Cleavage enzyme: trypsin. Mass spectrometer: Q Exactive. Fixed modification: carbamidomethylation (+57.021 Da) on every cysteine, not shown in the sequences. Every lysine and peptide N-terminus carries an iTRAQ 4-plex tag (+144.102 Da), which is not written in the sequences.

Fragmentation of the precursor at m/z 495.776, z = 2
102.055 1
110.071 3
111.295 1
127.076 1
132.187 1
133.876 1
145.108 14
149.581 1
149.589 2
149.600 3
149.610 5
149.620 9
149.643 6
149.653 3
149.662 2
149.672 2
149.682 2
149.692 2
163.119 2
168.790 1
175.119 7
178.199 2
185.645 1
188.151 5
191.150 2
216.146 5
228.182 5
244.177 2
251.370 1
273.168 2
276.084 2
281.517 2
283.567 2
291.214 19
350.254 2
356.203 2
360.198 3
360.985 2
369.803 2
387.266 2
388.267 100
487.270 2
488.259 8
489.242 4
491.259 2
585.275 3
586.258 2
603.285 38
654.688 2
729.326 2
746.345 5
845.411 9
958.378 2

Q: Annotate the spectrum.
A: 145.108: cleaved tag | 188.151: a(1)+ | 216.146: b(1)+ | 273.168: b(2)+ | 291.214: y(1)+ | 356.203: b(3)-H2O+ | 388.267: y(2)+ | 488.259: b(4)+ | 585.275: b(5)-H2O+ | 586.258: b(5)-NH3+ | 603.285: b(5)+

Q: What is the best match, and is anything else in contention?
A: AGTNDPK (very strong)

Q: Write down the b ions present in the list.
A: b1, b2, b4 and b5.